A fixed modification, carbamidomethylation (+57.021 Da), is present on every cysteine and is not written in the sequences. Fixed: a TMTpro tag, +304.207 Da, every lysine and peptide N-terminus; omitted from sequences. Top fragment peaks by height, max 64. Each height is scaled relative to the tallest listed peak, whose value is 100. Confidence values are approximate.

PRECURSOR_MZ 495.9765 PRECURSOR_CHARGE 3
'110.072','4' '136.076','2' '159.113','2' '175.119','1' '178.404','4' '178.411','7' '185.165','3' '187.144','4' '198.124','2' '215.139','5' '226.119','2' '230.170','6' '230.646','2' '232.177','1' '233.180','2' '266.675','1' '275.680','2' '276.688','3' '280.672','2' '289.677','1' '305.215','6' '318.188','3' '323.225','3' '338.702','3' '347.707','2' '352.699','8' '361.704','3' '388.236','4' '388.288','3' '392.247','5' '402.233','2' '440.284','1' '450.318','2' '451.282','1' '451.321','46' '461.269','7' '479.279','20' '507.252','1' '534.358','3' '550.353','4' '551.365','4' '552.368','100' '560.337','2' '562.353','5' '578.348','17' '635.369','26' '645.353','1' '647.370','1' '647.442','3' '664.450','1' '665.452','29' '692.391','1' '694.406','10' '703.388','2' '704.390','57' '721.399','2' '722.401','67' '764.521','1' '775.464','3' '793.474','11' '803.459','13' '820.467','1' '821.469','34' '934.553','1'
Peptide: SSVGSVITK 0.99
Modified residues: only the fixed ones; Precursor error: +1.2 ppm; Matched intensity: 82%; Bond coverage: 8 of 8; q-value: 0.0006; From protein: Tumor protein D52 (TPD52, P55327); Taxon: Homo sapiens; Peptide ends: one end was not made by the enzyme
Fragment annotation:
'110.072','4' [unassigned] '136.076','2' [unassigned] '159.113','2' [unassigned] '175.119','1' [unassigned] '178.404','4' [unassigned] '178.411','7' [unassigned] '185.165','3' [unassigned] '187.144','4' [int IT-CO] '198.124','2' [unassigned] '215.139','5' [int IT] '226.119','2' [unassigned] '230.170','6' [unassigned] '230.646','2' [unassigned] '232.177','1' [unassigned] '233.180','2' [unassigned] '266.675','1' [unassigned] '275.680','2' [unassigned] '276.688','3' [y2^2] '280.672','2' [unassigned] '289.677','1' [unassigned] '305.215','6' [intact tag] '318.188','3' [unassigned] '323.225','3' [unassigned] '338.702','3' [unassigned] '347.707','2' [unassigned] '352.699','8' [unassigned] '361.704','3' [unassigned] '388.236','4' [unassigned] '388.288','3' [unassigned] '392.247','5' [b1] '402.233','2' [unassigned] '440.284','1' [unassigned] '450.318','2' [unassigned] '451.282','1' [a2] '451.321','46' [y1] '461.269','7' [b2-H2O] '479.279','20' [b2] '507.252','1' [unassigned] '534.358','3' [y2-H2O] '550.353','4' [a3] '551.365','4' [unassigned] '552.368','100' [y2] '560.337','2' [b3-H2O] '562.353','5' [unassigned] '578.348','17' [b3] '635.369','26' [b4] '645.353','1' [unassigned] '647.370','1' [unassigned] '647.442','3' [y3-H2O] '664.450','1' [unassigned] '665.452','29' [y3] '692.391','1' [unassigned] '694.406','10' [a5] '703.388','2' [unassigned] '704.390','57' [b5-H2O] '721.399','2' [unassigned] '722.401','67' [b5] '764.521','1' [y4] '775.464','3' [unassigned] '793.474','11' [a6] '803.459','13' [b6-H2O] '820.467','1' [unassigned] '821.469','34' [b6] '934.553','1' [b7]

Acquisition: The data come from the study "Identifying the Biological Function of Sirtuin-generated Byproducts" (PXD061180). Material from Homo sapiens was analysed. Enzyme: trypsin. Mass spectrometer: Orbitrap Fusion Lumos. Fragmentation method: HCD.